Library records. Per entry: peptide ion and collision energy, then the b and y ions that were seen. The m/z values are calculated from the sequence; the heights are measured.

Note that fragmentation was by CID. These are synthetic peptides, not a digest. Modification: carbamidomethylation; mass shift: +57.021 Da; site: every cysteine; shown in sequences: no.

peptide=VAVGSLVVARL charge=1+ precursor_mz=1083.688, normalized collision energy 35
327.203	2 "b4"
359.240	1 "y3"
458.309	3 "y4"
527.319	31 "b6"
557.377	7 "y5"
626.387	49 "b7"
670.461	14 "y6"
725.456	10 "b8"
757.493	2 "y7"
796.493	6 "b9"
814.515	7 "y8"
913.583	6 "y9"
952.594	100 "b10"
984.620	4 "y10"

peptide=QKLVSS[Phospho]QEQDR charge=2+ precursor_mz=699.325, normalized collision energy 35
257.161	4 "b2"
290.146	16 "y2"
338.156	2 "y5^2+"
362.175	2 "b6^2+"
370.245	12 "b3"
418.204	29 "y3"
426.205	2 "b7^2+"
465.172	2 "y7^2+"
469.313	24 "b4"
490.726	1 "b8^2+"
514.706	1 "y8^2+"
547.247	38 "y4"
554.755	4 "b9^2+"
556.345	5 "b5"
571.248	20 "y9^2+"
612.269	3 "b10^2+"
635.295	37 "y10^2+"
675.306	41 "y5"
723.344	2 "b6"
842.304	40 "y6"
851.402	12 "b7"
929.336	100 "y7"
1028.404	35 "y8"
1108.503	17 "b9"
1141.489	62 "y9"
1223.530	11 "b10"
1269.583	2 "y10"

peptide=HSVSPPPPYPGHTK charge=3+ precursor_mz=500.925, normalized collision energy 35
225.098	4 "b2"
248.160	2 "y2"
254.629	23 "b5^2+"
270.150	12 "y5^2+"
303.156	77 "b6^2+"
324.167	3 "b3"
351.682	24 "y6^2+"
385.219	6 "y3"
400.208	39 "y7^2+"
411.199	25 "b4"
442.241	2 "y4"
448.735	36 "y8^2+"
481.740	38 "b9^2+"
508.251	24 "b5"
539.294	31 "y5"
545.788	25 "y10^2+"
589.304	6 "y11^2+"
605.304	11 "b6"
627.307	8 "b12^2+"
638.838	3 "y12^2+"
677.831	5 "b13^2+"
682.354	17 "y13^2+"
702.357	12 "y6"
799.410	100 "y7"
896.462	45 "y8"
962.473	4 "b9"
993.515	2 "y9"

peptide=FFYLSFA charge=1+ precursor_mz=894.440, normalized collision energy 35
295.144	4 "b2"
324.155	2 "y3"
437.239	5 "y4"
458.207	21 "b3"
571.292	18 "b4"
600.303	15 "y5"
658.324	35 "b5"
747.371	3 "y6"
805.392	100 "b6"

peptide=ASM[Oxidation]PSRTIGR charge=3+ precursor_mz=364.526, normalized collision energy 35
159.076	5 "b2"
232.140	2 "y2"
306.112	5 "b3"
323.652	1 "b6^2+"
345.224	2 "y3"
393.733	100 "y7^2+"
467.250	45 "y8^2+"
510.766	13 "y9^2+"

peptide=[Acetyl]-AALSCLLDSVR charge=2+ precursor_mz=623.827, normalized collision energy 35
175.119	1 "y1"
185.092	2 "b2"
274.187	10 "y2"
298.176	18 "b3"
361.219	32 "y3"
385.208	12 "b4"
431.726	1 "y7^2+"
475.242	1 "y8^2+"
476.246	100 "y4"
531.784	15 "y9^2+"
545.239	5 "b5"
567.303	41 "y10^2+"
589.330	26 "y5"
658.323	37 "b6"
702.414	12 "y6"
771.407	82 "b7"
862.445	24 "y7"
886.434	10 "b8"
949.477	39 "y8"
973.466	16 "b9"
1062.561	1 "y9"
1072.534	12 "b10"

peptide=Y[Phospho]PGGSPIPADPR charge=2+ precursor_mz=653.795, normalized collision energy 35
272.172	66 "y2"
341.090	2 "b2"
455.133	2 "b4"
483.754	1 "y10^2+"
532.280	3 "y11^2+"
542.165	4 "b5"
555.289	21 "y5"
639.217	2 "b6"
752.302	17 "b7"
765.425	9 "y7"
852.457	3 "y8"
909.479	2 "y9"
920.391	2 "b9"
966.500	2 "y10"
1035.418	100 "b10"

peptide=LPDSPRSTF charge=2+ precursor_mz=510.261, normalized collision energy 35
166.086	3 "y1"
211.144	3 "b2"
326.171	5 "b3"
405.193	1 "y7^2+"
413.203	4 "b4"
427.722	9 "b8^2+"
453.719	100 "y8^2+"
607.320	9 "y5"
694.352	10 "y6"
809.379	18 "y7"
854.437	3 "b8"
906.432	6 "y8"

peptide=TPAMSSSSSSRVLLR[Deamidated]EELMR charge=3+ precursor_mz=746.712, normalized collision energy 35
270.145	9 "b3"
274.647	2 "y4^2+"
306.159	4 "y2"
339.168	2 "y5^2+"
401.185	10 "b4"
417.711	2 "y6^2+"
419.243	6 "y3"
474.253	1 "y7^2+"
488.217	9 "b5"
530.795	4 "y8^2+"
540.243	7 "b11^2+"
548.286	6 "y4"
575.249	3 "b6"
580.329	5 "y9^2+"
589.777	6 "b12^2+"
646.319	15 "b13^2+"
658.379	4 "y10^2+"
662.281	5 "b7"
677.329	16 "y5"
702.861	17 "b14^2+"
781.404	19 "b15^2+"
788.927	13 "y13^2+"
832.443	26 "y14^2+"
834.414	10 "y6"
836.345	7 "b9"
845.925	16 "b16^2+"
875.959	35 "y15^2+"
910.446	27 "b17^2+"
919.475	100 "y16^2+"
923.378	2 "b10"
947.498	10 "y7"
966.988	9 "b18^2+"
984.996	47 "y17^2+"
1020.514	56 "y18^2+"
1032.509	12 "b19^2+"
1060.582	4 "y8"
1079.479	1 "b11"
1159.650	3 "y9"
1178.547	2 "b12"

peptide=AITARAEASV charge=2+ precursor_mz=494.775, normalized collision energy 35
185.128	21 "b2"
205.118	29 "y2"
276.155	24 "y3"
286.176	6 "b3"
352.190	3 "y7^2+"
357.213	7 "b4"
392.719	8 "b8^2+"
402.714	33 "y8^2+"
405.198	17 "y4"
436.235	100 "b9^2+"
459.256	15 "y9^2+"
476.235	68 "y5"
513.314	11 "b5"
584.352	8 "b6"
632.336	10 "y6"
703.373	12 "y7"
713.394	94 "b7"
784.431	72 "b8"
804.421	92 "y8"
871.463	39 "b9"